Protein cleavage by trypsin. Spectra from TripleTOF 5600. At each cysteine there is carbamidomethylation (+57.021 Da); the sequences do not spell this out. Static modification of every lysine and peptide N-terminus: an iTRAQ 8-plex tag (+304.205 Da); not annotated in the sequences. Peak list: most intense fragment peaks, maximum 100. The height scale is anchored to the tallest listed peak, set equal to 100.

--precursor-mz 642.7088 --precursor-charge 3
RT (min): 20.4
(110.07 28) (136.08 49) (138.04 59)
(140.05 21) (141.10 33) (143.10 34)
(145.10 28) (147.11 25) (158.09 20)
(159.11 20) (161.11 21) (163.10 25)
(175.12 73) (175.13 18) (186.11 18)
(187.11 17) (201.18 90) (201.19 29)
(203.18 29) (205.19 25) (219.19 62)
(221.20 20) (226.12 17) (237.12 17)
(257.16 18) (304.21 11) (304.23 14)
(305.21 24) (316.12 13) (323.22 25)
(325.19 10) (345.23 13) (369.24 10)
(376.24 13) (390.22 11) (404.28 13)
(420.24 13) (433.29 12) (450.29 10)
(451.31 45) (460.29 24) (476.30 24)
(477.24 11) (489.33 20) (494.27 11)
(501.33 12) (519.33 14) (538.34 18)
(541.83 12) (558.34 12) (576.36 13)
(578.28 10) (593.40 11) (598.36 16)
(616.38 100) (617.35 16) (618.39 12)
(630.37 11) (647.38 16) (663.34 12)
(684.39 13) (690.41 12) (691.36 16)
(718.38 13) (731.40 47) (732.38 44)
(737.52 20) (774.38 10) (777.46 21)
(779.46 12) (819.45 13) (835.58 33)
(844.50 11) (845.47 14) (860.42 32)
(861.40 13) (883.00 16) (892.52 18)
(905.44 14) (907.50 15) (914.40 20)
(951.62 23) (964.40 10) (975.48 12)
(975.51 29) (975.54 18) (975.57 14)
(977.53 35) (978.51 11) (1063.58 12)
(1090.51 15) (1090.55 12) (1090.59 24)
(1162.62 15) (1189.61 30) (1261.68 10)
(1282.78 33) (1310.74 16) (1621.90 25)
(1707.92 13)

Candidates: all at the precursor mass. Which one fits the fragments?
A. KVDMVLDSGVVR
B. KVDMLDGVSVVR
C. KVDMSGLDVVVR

B
b and y ions matched to peaks: 9 for A, 15 for B and 9 for C.

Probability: 99%
Matched peaks:
175.12: y1
460.29: y4
616.38: y6
731.40: y7
844.50: y8
975.54: y9
1090.55: y10
1189.61: y11
737.52: b1
951.62: b3
541.83: b4^2+
598.36: b5^2+
1310.74: b6
684.39: b7^2+
777.46: b9^2+
158.09: y1-NH3
257.16: y2-NH3
305.21: intact tag